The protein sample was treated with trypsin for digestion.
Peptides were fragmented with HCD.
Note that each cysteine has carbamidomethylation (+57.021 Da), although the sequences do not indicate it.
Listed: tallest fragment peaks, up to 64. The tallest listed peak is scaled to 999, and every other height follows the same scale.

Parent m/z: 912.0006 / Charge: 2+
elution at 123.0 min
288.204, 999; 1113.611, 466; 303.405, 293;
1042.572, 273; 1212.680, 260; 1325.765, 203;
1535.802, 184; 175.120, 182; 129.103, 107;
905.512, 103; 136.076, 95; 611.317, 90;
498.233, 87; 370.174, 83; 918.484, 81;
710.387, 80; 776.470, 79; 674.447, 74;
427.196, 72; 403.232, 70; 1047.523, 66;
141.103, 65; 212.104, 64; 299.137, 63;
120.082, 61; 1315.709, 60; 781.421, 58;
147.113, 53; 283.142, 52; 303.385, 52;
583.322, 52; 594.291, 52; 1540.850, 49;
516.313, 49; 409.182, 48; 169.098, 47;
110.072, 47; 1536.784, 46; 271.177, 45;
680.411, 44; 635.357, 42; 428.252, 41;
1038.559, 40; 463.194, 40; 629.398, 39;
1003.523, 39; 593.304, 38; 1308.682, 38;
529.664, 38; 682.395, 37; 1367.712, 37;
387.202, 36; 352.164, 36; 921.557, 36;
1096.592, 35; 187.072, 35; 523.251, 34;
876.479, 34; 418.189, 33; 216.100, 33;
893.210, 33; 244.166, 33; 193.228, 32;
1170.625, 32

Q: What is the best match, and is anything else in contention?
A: APNSQLVAHEFILDIR
Chance of being right: 99%

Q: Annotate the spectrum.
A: 175.120 = y1; 288.204 = y2; 403.232 = y3; 516.313 = y4; 629.398 = y5; 776.470 = y6; 905.512 = y7; 1042.572 = y8; 1113.611 = y9; 1212.680 = y10; 1325.765 = y11; 1540.850 = y13; 876.479 = y15²⁺; 169.098 = b2; 283.142 = b3; 370.174 = b4; 498.233 = b5; 611.317 = b6; 710.387 = b7; 781.421 = b8; 918.484 = b9; 1047.523 = b10; 1535.802 = b14; 271.177 = y2-NH3; 1096.592 = y9-NH3; 352.164 = b4-H2O; 593.304 = b6-H2O; 594.291 = b6-NH3; 141.103 = a2; 583.322 = a6; 682.395 = a7; 212.104 = internal PN; 216.100 = internal SQ; 299.137 = internal PNS; 427.196 = internal PNSQ; 428.252 = internal SQLV; 110.072 = Imm-H; 120.082 = Imm-F

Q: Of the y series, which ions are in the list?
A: y1, y2, y3, y4, y5, y6, y7, y8, y9, y10, y11, y13 and y15.

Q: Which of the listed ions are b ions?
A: b2, b3, b4, b5, b6, b7, b8, b9, b10 and b14.

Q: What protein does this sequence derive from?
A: Glycine cleavage system P protein (Gldc, Q9VH09), residues 829 to 844.

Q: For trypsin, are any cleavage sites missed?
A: Missed cleavages: none.